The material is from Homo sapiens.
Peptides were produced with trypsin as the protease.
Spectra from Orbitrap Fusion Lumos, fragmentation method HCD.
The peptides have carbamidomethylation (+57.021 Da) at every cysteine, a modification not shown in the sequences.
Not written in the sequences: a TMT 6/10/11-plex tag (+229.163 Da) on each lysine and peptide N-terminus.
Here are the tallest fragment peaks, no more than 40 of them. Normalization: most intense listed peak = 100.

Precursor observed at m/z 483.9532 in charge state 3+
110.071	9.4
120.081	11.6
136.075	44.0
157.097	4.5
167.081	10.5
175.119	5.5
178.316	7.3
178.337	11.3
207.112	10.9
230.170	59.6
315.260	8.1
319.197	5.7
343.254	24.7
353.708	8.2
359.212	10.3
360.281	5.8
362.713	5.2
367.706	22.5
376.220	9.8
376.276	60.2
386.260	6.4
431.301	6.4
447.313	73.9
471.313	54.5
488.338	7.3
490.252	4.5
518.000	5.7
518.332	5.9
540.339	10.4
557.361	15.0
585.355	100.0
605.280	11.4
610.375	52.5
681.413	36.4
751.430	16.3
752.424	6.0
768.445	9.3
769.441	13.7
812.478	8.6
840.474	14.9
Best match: IQNPSAYAK
Chance of being right: 99%
Modifications: only the fixed ones
Molecular formula: C60[13C]8H110N14[15N]2O18
Monoisotopic mass: 1448.8393 Da
Precursor error: -1.1 ppm
Bond coverage: 8 of 8
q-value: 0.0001
Protein: La-related protein 4B (LARP4B, Q92615)
Position in protein: 464-472
Species: Homo sapiens
Precursor neutral mass: 1448.838 Da
Interpreted peaks: 136.075: imm(Y); 230.170: intact tag; 315.260: a1+; 343.254: b1+; 376.276: y1+; 447.313: y2+; 471.313: b2+; 557.361: a3+; 585.355: b3+; 610.375: y3+; 681.413: y4+; 751.430: b5-H2O+; 768.445: y5+; 769.441: b5+; 812.478: a6+; 840.474: b6+